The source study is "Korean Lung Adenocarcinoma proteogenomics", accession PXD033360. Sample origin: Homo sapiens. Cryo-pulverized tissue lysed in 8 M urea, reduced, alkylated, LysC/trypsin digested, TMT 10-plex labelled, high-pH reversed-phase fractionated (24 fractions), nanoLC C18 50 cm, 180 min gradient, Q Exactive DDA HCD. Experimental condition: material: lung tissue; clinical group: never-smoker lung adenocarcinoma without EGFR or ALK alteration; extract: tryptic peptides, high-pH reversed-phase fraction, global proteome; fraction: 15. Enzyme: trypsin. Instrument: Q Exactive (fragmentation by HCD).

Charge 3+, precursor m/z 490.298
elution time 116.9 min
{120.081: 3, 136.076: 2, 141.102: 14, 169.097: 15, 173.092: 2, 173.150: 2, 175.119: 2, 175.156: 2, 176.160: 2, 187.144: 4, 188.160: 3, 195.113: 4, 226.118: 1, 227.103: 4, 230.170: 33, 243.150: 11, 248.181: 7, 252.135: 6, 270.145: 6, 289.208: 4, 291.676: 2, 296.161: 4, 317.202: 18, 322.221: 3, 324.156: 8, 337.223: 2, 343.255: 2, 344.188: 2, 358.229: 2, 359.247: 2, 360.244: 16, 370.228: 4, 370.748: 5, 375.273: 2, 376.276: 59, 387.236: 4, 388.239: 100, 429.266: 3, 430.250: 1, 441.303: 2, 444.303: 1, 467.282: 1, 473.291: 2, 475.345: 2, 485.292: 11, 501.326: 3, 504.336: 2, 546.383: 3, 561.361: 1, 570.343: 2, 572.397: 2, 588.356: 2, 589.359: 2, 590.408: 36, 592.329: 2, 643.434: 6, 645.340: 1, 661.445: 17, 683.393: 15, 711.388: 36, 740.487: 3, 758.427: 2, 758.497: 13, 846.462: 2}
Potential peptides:
1. (+229.16)-SAPPEPATLK(+229.16) (99%)
Elemental formula: C61[13C]8H115N13[15N]2O19
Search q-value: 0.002
Protein: Calpastatin (CAST, P20810)
Protein's organism: Homo sapiens
Peptide ends: one end was not made by the enzyme
Residues whose order the peaks leave open: P4-E5, T8-L9
What each peak is: internal-AP-CO = 141.102, internal-AP = 169.097, internal-AT = 173.092, internal-PP = 195.113, internal-PE = 227.103, whole tag = 230.170, internal-PAT-H2O = 252.135, internal-PAT = 270.145, a1+ = 289.208, b1+ = 317.202, y4-H2O++ = 322.221, internal-PPE = 324.156, y1-NH3+ = 359.247, a2+ = 360.244, b2-H2O+ = 370.228, y5-H2O++ = 370.748, y1+ = 376.276, b2+ = 388.239, b3-H2O+ = 467.282, b3+ = 485.292, y3-H2O+ = 572.397, y3+ = 590.408, y4-H2O+ = 643.434, y4+ = 661.445, a5+ = 683.393, b5+ = 711.388, y5-H2O+ = 740.487, y5+ = 758.497